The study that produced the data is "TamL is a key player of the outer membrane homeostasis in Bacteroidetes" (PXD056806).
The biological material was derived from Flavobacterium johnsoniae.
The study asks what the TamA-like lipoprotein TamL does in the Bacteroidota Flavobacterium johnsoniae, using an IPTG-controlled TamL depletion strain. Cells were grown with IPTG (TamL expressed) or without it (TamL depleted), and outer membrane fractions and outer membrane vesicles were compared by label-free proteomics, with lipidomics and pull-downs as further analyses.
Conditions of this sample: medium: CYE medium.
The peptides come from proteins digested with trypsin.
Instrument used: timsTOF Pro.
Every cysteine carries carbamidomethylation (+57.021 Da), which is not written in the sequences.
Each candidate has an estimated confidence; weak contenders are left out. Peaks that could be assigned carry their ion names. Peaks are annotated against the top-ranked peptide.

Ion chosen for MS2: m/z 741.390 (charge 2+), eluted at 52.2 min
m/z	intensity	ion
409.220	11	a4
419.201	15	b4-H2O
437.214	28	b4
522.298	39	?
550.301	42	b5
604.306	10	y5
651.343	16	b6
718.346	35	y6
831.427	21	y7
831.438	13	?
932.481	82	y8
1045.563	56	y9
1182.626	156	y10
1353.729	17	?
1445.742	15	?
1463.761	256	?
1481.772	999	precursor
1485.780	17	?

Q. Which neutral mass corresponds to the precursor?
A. With 1.00728 as the proton mass, (m/z − 1.00728) × 2 = 1480.765 Da.

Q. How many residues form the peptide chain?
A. The peptide is 13 residues long.

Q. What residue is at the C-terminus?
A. R = arginine.

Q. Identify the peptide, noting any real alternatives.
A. EGIHLTLNENSVR (near certain)

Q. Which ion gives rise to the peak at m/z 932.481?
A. Identity of m/z 932.481: y8 - the last 8 residues (TLNENSVR), charge 1+.

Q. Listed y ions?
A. y5, y6, y7, y8, y9 and y10.

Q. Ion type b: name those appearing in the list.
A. b4, b5 and b6.

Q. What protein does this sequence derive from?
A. Outer membrane protein OmpA (SAMN05444388_103241, A0A1M5KWV7), residues 102 to 114.